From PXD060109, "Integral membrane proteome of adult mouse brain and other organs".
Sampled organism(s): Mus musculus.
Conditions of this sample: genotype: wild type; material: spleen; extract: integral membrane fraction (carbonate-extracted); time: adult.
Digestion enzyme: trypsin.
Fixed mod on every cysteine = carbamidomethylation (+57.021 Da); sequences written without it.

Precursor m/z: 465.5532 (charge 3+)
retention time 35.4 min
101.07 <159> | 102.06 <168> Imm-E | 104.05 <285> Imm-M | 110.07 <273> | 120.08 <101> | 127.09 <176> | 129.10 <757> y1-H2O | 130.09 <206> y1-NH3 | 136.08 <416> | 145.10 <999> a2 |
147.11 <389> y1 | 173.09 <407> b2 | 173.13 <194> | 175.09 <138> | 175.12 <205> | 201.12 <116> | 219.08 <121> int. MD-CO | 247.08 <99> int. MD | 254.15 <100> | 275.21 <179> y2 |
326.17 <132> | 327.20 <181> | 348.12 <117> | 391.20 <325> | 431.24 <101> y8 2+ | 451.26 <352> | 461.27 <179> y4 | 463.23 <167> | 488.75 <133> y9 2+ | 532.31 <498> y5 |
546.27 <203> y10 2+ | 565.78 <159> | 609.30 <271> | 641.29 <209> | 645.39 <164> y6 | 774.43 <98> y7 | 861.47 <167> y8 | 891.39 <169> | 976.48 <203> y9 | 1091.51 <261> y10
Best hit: TAMDN[+0.9840]SEIAGEKK
Certainty: near certain, 99%
Next best: none in contention
Mods: deamidation on N5; Formula: C56H95N15O24S; Mass error: -1.2 ppm; Matched intensity: 59%; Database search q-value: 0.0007; Source protein: MICOS complex subunit Mic60 (Immt, Q8CAQ8); Measured neutral mass: 1393.638 Da